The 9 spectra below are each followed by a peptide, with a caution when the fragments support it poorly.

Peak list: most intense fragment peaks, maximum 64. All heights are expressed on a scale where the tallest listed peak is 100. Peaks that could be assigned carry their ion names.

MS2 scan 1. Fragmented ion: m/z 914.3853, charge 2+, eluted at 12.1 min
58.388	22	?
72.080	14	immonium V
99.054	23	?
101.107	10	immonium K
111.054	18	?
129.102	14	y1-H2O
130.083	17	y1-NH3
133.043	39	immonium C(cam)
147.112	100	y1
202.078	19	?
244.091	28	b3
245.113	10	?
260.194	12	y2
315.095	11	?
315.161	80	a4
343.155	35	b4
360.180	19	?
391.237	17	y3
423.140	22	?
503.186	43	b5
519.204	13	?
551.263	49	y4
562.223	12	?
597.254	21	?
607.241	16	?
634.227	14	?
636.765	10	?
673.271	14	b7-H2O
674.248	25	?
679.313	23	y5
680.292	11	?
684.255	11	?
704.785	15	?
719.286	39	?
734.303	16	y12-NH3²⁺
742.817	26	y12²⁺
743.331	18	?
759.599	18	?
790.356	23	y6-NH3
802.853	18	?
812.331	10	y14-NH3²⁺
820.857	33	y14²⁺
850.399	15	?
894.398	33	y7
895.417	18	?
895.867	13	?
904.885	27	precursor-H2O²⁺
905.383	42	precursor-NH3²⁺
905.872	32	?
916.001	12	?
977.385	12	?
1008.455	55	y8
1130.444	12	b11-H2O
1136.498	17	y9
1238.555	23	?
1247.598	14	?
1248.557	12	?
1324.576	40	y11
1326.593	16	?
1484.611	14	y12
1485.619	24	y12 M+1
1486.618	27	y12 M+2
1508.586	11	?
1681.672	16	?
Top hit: GEGVC(+57.02)STQNSQQC(+57.02)MLK via the M+1 peak
Assignment confidence: strong, 90%
Chemical formula: C70H119N23O28S3
Source protein: Acrosomal vesicle protein 1 (ACRV1, A0A3Q2I040)
Residues: 133-148

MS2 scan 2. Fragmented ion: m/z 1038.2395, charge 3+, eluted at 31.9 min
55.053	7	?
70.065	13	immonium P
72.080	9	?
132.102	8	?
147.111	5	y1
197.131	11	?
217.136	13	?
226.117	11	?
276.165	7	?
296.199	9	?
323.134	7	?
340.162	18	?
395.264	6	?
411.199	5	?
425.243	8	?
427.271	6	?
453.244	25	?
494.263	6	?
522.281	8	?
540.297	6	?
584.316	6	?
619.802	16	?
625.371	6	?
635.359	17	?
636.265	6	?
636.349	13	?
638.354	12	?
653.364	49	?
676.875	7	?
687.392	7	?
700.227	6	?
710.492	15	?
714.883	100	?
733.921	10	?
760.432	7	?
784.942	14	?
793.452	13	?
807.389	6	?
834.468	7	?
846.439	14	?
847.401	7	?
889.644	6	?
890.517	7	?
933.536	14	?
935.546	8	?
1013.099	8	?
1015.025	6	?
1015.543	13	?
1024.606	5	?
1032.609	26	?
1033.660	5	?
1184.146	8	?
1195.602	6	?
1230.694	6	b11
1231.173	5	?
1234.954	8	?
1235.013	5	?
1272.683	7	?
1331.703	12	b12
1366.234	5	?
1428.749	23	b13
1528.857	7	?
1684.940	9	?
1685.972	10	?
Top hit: ELIQTSALNFLTPLRNFIEGDYKTISK via the M+1 peak
Assignment confidence: very weak, 35%

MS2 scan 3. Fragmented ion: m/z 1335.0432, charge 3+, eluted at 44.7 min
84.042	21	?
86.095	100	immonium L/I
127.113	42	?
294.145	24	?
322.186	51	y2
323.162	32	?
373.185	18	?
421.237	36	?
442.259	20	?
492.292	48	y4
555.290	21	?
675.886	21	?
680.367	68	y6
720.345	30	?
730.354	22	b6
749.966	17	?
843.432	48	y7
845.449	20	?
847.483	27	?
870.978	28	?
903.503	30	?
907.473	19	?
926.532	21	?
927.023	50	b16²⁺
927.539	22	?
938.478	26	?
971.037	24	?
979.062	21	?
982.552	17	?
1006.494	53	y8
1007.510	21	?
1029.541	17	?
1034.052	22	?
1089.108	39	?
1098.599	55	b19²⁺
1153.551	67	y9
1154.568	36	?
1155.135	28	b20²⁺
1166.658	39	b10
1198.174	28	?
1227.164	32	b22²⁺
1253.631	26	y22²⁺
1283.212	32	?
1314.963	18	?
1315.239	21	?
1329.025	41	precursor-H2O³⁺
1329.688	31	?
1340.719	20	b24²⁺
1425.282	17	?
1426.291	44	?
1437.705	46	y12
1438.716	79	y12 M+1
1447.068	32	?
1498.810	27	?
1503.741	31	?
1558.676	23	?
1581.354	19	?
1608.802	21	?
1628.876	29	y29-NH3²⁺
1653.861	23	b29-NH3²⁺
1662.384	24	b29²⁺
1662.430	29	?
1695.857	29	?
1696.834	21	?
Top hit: APNYRQPIIISIMLQ(+0.98)LSQQLSGINAVFYYSTGIFR
Assignment confidence: very weak, 15%
Not ruled out: APNYRQPIIISIMLQLSQQ(+0.98)LSGINAVFYYSTGIFR - very weak, 10%; APNYRQPIIISIMLQLSQ(+0.98)QLSGINAVFYYSTGIFR - very weak, 5%; APNYRQPIIISIMLQLSQQLSGIN(+0.98)AVFYYSTGIFR - very weak, 5%
Localization is not certain.

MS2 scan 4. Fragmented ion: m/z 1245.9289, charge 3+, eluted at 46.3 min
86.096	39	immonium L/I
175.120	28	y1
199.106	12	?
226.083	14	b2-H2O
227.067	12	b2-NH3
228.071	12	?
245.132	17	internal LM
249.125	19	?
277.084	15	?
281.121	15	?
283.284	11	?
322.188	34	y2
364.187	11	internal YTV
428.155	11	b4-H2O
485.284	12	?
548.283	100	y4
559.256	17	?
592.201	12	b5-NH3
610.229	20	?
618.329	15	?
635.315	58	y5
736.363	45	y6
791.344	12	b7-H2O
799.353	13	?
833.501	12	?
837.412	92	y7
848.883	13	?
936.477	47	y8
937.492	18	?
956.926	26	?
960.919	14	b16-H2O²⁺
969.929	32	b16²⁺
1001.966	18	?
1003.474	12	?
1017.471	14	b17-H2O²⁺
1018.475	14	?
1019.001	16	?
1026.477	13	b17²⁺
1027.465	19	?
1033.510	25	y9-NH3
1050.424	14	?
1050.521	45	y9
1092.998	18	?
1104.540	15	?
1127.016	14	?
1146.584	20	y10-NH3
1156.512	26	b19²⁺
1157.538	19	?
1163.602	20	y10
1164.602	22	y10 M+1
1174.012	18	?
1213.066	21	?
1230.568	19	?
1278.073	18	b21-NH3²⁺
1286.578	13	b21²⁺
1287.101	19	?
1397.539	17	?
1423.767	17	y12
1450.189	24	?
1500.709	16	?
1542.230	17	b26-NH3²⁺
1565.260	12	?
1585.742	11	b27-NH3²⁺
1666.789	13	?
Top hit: ENMAYTVEC(+57.02)LRDDIDILMEFLLNVTTSPEFR via the M+1 peak
Assignment confidence: strong, 90%
Chemical formula: C163H256N40O54S3

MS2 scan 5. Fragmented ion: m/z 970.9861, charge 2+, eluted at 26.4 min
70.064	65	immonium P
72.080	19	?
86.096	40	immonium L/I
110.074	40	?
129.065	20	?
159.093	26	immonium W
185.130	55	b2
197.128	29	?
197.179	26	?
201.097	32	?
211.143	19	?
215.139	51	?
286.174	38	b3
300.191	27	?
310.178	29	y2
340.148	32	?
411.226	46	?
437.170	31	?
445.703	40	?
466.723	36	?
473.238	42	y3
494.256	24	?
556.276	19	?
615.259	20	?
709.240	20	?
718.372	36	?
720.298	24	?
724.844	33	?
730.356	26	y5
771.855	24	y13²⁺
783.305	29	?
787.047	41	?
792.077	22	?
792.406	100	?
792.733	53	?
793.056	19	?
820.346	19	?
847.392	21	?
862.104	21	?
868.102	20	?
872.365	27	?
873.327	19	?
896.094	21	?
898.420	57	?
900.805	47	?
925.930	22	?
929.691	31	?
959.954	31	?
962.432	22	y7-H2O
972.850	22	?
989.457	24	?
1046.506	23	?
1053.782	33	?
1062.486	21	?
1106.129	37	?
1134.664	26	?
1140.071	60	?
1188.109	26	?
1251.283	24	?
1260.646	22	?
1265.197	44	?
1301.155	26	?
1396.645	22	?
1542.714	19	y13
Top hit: LATLPEAPPAIDWAYYK with a sodium ion in place of a proton (+21.982 Da); the site is not settled
Assignment confidence: weak, 40%

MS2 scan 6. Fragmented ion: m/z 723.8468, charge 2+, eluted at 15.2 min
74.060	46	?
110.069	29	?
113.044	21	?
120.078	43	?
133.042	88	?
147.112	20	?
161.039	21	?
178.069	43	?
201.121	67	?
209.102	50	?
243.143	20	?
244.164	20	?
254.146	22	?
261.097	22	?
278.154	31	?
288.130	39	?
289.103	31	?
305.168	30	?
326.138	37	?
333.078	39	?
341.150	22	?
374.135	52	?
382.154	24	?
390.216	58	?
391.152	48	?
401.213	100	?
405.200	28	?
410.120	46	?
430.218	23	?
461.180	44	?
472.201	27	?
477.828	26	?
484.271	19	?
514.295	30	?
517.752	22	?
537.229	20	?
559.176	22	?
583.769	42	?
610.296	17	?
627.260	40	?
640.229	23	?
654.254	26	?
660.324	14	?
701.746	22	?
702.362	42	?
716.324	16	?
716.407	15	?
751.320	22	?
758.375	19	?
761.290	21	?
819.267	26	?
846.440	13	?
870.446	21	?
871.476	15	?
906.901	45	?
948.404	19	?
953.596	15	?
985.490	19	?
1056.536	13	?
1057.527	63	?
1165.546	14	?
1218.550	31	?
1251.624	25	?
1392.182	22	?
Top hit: not identified

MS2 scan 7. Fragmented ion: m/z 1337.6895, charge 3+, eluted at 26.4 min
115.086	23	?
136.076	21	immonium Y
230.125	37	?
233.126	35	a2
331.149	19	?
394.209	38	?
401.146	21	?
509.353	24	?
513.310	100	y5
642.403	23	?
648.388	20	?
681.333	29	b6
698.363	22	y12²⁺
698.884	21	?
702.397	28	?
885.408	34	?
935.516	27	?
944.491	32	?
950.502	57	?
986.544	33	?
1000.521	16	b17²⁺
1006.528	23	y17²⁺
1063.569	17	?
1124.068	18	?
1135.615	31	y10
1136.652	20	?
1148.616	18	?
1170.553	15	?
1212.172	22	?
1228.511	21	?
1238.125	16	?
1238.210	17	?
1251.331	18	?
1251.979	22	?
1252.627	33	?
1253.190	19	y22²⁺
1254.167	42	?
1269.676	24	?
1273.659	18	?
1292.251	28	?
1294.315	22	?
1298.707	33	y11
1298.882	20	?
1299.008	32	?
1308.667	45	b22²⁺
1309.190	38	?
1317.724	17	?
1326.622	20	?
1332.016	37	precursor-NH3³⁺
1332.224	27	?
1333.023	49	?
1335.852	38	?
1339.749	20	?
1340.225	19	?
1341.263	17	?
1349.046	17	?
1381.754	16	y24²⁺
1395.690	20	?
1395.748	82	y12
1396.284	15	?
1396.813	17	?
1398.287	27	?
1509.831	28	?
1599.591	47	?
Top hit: YPSYGLNYYQQ(+0.98)KPVALINNQFLPYPYYAKPAAVR
Assignment confidence: very weak, 25%
Not ruled out: YPSYGLN(+0.98)YYQQKPVALINNQFLPYPYYAKPAAVR - very weak, 10%; YPSYGLNYYQQKPVALINNQFLPYPYYAKPAAVR via the M+1 peak - very weak, 5%; YPSYGLNYYQQKPVALINN(+0.98)QFLPYPYYAKPAAVR - very weak, 5%

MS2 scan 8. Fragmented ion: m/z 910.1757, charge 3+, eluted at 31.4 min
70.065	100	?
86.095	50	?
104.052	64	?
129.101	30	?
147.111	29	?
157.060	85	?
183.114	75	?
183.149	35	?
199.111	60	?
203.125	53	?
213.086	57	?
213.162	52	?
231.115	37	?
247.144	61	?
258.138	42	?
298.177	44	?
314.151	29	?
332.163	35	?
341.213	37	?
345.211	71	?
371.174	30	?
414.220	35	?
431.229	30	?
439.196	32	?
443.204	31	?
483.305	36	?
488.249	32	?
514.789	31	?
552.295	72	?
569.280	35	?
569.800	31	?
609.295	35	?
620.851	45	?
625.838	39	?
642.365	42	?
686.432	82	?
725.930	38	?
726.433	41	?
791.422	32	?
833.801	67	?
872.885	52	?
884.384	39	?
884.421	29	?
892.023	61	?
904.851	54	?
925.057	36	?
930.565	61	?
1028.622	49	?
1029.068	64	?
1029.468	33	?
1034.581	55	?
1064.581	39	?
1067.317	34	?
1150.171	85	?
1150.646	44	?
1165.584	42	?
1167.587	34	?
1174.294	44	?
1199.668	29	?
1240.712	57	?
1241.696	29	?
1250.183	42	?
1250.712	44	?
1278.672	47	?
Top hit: none found

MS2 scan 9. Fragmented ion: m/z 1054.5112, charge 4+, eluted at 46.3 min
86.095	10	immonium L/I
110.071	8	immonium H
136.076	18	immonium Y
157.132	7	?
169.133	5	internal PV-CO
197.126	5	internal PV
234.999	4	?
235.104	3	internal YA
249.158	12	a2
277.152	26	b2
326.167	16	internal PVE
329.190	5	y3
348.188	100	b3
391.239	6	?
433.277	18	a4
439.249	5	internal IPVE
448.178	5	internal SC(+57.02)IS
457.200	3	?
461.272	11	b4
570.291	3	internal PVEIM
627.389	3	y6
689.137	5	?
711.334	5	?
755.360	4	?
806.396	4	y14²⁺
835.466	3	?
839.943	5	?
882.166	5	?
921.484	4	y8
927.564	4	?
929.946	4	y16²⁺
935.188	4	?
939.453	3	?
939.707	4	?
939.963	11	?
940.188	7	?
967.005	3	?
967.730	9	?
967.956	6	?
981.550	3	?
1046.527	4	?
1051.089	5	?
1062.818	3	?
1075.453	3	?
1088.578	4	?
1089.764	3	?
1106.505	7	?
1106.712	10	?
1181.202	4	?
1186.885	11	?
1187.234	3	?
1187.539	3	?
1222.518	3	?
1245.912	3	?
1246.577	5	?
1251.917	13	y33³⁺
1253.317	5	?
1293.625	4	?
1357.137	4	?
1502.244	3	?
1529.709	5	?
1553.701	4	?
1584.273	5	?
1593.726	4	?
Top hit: IYAIPVEIMQGTGEELFDHIVSC(+57.02)ISDFLDYMGIKGPR via the M+1 peak
Assignment confidence: very weak, 35%
Not ruled out: IYAIPVEIMQ(+0.98)GTGEELFDHIVSC(+57.02)ISDFLDYMGIKGPR - very weak, 15%
The extra dalton could be deamidation or an isotope peak.

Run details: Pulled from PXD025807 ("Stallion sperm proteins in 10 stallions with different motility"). Biological source: Equus caballus. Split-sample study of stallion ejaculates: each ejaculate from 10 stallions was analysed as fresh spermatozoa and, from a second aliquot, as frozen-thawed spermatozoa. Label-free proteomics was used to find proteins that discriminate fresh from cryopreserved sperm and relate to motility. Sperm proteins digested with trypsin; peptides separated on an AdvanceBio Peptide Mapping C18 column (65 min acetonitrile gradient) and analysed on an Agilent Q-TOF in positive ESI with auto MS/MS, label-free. The protein sample was treated with trypsin for digestion. The method of fragmentation was CID.